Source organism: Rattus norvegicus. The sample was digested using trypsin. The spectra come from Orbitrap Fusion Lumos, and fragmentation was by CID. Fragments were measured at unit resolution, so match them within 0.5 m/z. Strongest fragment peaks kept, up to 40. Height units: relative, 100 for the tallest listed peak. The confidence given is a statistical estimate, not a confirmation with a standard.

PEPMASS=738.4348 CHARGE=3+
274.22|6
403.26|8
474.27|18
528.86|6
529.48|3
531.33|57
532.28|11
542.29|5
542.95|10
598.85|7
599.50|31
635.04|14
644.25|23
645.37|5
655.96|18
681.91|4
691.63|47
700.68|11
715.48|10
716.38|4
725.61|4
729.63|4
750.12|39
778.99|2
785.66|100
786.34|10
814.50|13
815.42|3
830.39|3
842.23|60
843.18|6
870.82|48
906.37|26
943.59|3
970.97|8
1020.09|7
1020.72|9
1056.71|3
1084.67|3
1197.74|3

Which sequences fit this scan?
[TMT6plex]-TVETAVLIETLVALGAEVR - 99%

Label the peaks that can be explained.
y2 at 274.22 | y3 at 403.26 | y4 at 474.27 | b8++ at 528.86 | y5 at 531.33 | y5 isotope at 532.28 | b10-H2O++ at 635.04 | y6 or b10++ at 644.25 | b11-H2O++ at 691.63 | b11++ at 700.68 | y7 at 715.48 | y7 isotope at 716.38 | b12++ at 750.12 | b13++ at 785.66 | y8 at 814.50 | y8 isotope at 815.42 | b6 at 830.39 | b14++ at 842.23 | b15++ at 870.82 | b16++ at 906.37 | b7 at 943.59 | b18++ at 1020.09 | b8 at 1056.71

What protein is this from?
Adenosylhomocysteinase (Ahcy, P10760), residues 57 to 75.

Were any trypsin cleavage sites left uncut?
No site was missed.